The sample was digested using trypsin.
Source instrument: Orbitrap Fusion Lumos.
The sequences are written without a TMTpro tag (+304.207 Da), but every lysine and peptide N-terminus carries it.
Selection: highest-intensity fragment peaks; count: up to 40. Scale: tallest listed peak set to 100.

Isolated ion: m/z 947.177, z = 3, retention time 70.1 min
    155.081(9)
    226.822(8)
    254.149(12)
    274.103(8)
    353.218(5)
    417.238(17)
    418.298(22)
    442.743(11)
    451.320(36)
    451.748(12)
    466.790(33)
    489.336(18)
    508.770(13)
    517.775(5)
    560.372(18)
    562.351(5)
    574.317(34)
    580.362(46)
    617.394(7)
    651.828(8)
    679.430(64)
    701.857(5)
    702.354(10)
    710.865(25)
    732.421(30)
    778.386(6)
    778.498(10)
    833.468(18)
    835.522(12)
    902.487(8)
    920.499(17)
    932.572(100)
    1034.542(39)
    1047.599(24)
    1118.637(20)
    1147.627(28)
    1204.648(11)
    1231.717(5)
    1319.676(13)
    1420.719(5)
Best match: IAAGDTSNLGDTSTLADPGVVEK
ID confidence: near certain, 99%
Molecular formula: C109[13C]14H205N27[15N]4O44; Theoretical neutral mass: 2838.5108 Da; Observed mass: 2838.509 Da; Residues whose order the peaks leave open: S13-T14
Peak annotations:
| m/z | ion |
|---|---|
| 155.081 | PG internal |
| 254.149 | PGV internal |
| 274.103 | GDT internal |
| 353.218 | PGVV internal |
| 418.298 | b1 |
| 451.320 | y1 |
| 466.790 | y6++ |
| 489.336 | b2 |
| 560.372 | b3 |
| 562.351 | y2-H2O |
| 580.362 | y2 |
| 617.394 | b4 |
| 679.430 | y3 |
| 732.421 | b5 |
| 778.498 | y4 |
| 833.468 | b6 |
| 835.522 | y5 |
| 902.487 | b7-H2O |
| 920.499 | b7 |
| 932.572 | y6 |
| 1034.542 | b8 |
| 1047.599 | y7 |
| 1118.637 | y8 |
| 1147.627 | b9 |
| 1204.648 | b10 |
| 1231.717 | y9 |
| 1319.676 | b11 |
| 1420.719 | b12 |